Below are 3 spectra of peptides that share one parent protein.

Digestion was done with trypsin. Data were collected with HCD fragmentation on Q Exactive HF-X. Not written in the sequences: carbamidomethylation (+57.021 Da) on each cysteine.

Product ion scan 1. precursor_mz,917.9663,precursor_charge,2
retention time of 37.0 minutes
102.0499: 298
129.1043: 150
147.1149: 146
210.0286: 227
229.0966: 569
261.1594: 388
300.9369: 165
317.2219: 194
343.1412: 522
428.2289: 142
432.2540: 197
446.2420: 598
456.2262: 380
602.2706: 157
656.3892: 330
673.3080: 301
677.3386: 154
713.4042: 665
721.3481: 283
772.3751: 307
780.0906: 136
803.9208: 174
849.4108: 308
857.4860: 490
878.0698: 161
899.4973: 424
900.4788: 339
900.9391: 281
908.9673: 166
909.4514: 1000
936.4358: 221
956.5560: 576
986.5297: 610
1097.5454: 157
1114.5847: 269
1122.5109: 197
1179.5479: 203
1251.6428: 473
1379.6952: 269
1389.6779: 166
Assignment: NNNIQHQSWGPLGQNK [very strong, 99%]
Fragment annotation: y1-H2O+ 129.1043, y1+ 147.1149, b2+ 229.0966, y2+ 261.1594, b3+ 343.1412, y4-H2O+ 428.2289, y4+ 446.2420, b4+ 456.2262, y6+ 656.3892, y7+ 713.4042, b6+ 721.3481, y14++ 803.9208, b7+ 849.4108, prec-H2O++ 908.9673, prec-NH3++ 909.4514, b8+ 936.4358, y9+ 986.5297, y10-NH3+ 1097.5454, y10+ 1114.5847, b10+ 1179.5479, y11+ 1251.6428, y12+ 1379.6952, b12+ 1389.6779

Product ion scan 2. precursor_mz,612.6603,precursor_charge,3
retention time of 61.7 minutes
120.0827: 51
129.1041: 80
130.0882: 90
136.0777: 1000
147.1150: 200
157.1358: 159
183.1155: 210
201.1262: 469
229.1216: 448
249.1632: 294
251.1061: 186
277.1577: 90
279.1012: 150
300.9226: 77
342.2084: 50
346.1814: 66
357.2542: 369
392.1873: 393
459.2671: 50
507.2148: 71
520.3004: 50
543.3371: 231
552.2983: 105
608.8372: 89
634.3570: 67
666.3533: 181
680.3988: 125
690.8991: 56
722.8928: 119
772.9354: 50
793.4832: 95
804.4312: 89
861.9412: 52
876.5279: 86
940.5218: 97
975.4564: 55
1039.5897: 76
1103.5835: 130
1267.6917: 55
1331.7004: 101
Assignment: LDYLDLYM[Oxidation]IHWPIK [very strong, 99%]
Fragment annotation: y1-H2O+ 129.1041, y1-NH3+ 130.0882, imm Y 136.0777, y1+ 147.1150, a2+ 201.1262, b2+ 229.1216, internal YL-CO 249.1632, internal DY-CO 251.1061, internal YL 277.1577, internal DY 279.1012, internal LDL 342.2084, y3+ 357.2542, b3+ 392.1873, internal DYLD 507.2148, y8-CH4SO++ 520.3004, y4+ 543.3371, y8++ 552.2983, y9++ 608.8372, y10-CH4SO++ 634.3570, y10++ 666.3533, y5+ 680.3988, y11-CH4SO++ 690.8991, y11++ 722.8928, y6+ 793.4832, y12++ 804.4312, y13++ 861.9412, y7+ 940.5218, y8-CH4SO+ 1039.5897, y8+ 1103.5835, y10+ 1331.7004

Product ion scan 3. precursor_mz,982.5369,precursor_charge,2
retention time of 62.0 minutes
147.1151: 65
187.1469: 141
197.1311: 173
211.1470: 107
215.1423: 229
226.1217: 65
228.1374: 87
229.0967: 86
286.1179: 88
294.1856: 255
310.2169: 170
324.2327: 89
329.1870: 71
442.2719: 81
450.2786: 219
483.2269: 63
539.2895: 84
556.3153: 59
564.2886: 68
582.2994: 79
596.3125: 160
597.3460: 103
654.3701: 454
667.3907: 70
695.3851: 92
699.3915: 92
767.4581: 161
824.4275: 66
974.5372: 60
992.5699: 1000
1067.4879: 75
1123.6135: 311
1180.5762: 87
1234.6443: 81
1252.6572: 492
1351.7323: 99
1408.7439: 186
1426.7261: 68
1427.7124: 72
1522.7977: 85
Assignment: ITLNNGVEMPQIGFGVFK [very strong, 99%]
Fragment annotation: y1+ 147.1151, a2+ 187.1469, b2-H2O+ 197.1311, b2+ 215.1423, internal PQ 226.1217, internal LN 228.1374, internal NN 229.0967, internal NNG 286.1179, y2+ 294.1856, b3-H2O+ 310.2169, internal TLN 329.1870, b4+ 442.2719, y4+ 450.2786, b5-NH3+ 539.2895, b5+ 556.3153, b6-NH3+ 596.3125, y5+ 597.3460, y6+ 654.3701, b7-NH3+ 695.3851, y7+ 767.4581, b8-NH3+ 824.4275, y9+ 992.5699, y10+ 1123.6135, b11-NH3+ 1180.5762, y11-H2O+ 1234.6443, y11+ 1252.6572, y12+ 1351.7323, y13+ 1408.7439, y14+ 1522.7977

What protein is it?
Aldo/keto reductase (ytbE, A0A1D2LK16, Brochothrix thermosphacta).

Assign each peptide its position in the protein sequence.
ITLNNGVEMPQIGFGVFK (9-26), LDYLDLYMIHWPIK (99-112), NNNIQHQSWGPLGQNK (177-192).

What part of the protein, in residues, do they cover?
Out of 275 residues, 48; that is 17%.